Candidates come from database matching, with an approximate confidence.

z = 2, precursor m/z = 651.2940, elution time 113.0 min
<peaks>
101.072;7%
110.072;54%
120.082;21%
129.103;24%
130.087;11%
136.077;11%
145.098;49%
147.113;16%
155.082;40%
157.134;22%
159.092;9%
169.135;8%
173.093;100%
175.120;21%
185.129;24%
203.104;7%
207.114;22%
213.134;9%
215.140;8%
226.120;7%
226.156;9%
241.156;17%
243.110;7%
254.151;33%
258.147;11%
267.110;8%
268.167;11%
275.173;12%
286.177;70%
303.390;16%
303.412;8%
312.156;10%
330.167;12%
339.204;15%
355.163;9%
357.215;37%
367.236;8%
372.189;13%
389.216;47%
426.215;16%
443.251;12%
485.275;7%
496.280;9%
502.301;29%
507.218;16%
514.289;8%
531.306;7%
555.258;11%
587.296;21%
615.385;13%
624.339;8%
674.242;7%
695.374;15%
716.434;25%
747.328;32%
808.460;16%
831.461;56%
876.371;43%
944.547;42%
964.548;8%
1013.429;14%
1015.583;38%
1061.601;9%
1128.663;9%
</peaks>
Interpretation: (fo)-FLHEC(cam)PWER
Probability correct: 50%
Measured neutral mass: 1300.573 Da
Annotated peaks: 110.072 -> H immonium; 120.082 -> F immonium; 159.092 -> W immonium; 175.120 -> y1; 426.215 -> b3; 507.218 -> y7++; 555.258 -> b4; 587.296 -> y4; 747.328 -> y5; 876.371 -> y6; 1013.429 -> y7

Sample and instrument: Sample source (organism): Drosophila melanogaster. The proteins underwent trypsin digestion. Fragmentation type: HCD.